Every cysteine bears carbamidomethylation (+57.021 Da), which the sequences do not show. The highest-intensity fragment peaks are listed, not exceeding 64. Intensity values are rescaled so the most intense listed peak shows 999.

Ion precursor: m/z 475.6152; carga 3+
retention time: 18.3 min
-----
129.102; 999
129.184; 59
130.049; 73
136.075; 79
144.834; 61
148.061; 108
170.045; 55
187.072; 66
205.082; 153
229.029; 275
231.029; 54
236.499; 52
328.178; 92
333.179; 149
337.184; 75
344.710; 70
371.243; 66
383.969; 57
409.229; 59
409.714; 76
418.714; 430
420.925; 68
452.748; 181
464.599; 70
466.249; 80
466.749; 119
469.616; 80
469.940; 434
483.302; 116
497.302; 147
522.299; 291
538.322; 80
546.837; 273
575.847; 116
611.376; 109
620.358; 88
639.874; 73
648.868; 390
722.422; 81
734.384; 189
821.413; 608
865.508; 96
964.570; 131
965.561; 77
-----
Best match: KGGKGPVRNVVKGE (99%)
Modifications: none | Calculated monoisotopic mass: 1423.8259 Da | Precursor mass error: -1.5 ppm | Share of listed intensity explained: 31% | Bonds covered: 7 of 13 | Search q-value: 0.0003 | Organism: Homo sapiens | Order not shown by the fragments: G3-K4, G5-V10
Peaks accounted for: y1-H2O = 130.049; y1 = 148.061; y2-H2O = 187.072; y2 = 205.082; y3 = 333.179; b4 = 371.243; parent-H2O+++ = 469.616; parent-NH3+++ = 469.940; b10++ = 497.302; b11-NH3++ = 538.322; b11++ = 546.837; y12++ = 620.358; y13-H2O++ = 639.874; y13++ = 648.868

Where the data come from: The sample comes from Homo sapiens. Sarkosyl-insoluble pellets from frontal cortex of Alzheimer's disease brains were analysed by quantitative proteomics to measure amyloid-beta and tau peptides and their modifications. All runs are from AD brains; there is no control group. Sample details: material: frontal cortex; clinical group: Alzheimer's disease. Proteolysis: Lys-N. Mass spectrometer: Orbitrap Eclipse. Fragmentation method: HCD.